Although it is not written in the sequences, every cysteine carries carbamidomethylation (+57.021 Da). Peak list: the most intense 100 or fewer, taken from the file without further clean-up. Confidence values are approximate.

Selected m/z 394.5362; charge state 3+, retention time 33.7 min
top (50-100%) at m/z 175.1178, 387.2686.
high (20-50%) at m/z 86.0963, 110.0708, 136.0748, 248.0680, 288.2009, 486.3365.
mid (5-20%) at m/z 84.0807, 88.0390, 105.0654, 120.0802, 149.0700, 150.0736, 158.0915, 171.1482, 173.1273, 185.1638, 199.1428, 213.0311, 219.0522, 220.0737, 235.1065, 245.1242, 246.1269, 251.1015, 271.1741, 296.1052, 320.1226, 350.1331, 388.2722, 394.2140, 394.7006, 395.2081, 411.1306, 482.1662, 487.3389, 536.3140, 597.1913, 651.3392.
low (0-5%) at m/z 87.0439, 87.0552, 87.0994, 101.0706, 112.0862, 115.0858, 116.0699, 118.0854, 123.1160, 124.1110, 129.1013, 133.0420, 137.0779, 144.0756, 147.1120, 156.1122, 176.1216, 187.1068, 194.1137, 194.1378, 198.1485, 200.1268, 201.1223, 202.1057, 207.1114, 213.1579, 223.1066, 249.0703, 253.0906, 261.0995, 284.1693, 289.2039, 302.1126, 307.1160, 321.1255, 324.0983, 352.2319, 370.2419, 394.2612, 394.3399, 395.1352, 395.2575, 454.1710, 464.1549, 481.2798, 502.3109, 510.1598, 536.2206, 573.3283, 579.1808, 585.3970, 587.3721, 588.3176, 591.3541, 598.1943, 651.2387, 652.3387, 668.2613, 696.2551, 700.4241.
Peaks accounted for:
175.1178,y(1)
288.2009,y(2)
387.2686,y(3)
194.1378,y(3)++
486.3365,y(4)
700.4241,y(6)
248.0680,b(2)
411.1306,b(3)
482.1662,b(4)
597.1913,b(5)
696.2551,b(6)
158.0915,y(1)-NH3
271.1741,y(2)-NH3
370.2419,y(3)-NH3
464.1549,b(4)-H2O
579.1808,b(5)-H2O
220.0737,a(2)
454.1710,a(4)
668.2613,a(6)
171.1482,VV-CO internal
185.1638,VL-CO internal
199.1428,VV internal
207.1114,YA-CO internal
213.1579,VL internal
235.1065,YA internal
296.1052,CY-CO internal
324.0983,CY internal
350.1331,YAD internal
395.1352,CYA internal
510.1598,CYAD internal
86.0963,L/I immonium
88.0390,D immonium
112.0862,R-NH3 immonium
133.0420,C(cam) immonium
136.0748,Y immonium
87.0994,L/I immonium iso1
137.0779,Y immonium iso1
176.1216,y(1) iso1
249.0703,b(2) iso1
289.2039,y(2) iso1
388.2722,y(3) iso1
487.3389,y(4) iso1
598.1943,b(5) iso1
Sequence: SCYADVVVLR, very strong
Modifications: only the fixed ones; Chemical formula: C51H84N14O16S; Share of listed intensity explained: 65%; Cleavages seen: 8 of 9; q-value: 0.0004; Protein: Multifunctional protein CAD (CAD, P27708); Residues: 2015-2024; Taxon: Homo sapiens; Order not fixed by the main ion series: S1-C2

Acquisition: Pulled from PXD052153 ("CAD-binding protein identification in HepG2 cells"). The sample is from Homo sapiens. Experimental condition: strain: HepG2; material: cell lysate; genotype: stable expression of FLAG-tagged CAD; treatment: pull-down with bait FLAG-CAD; extract: anti-FLAG M2 affinity purification, on-bead tryptic digest. enzyme=trypsin. Which instrument and fragmentation? Q Exactive and HCD.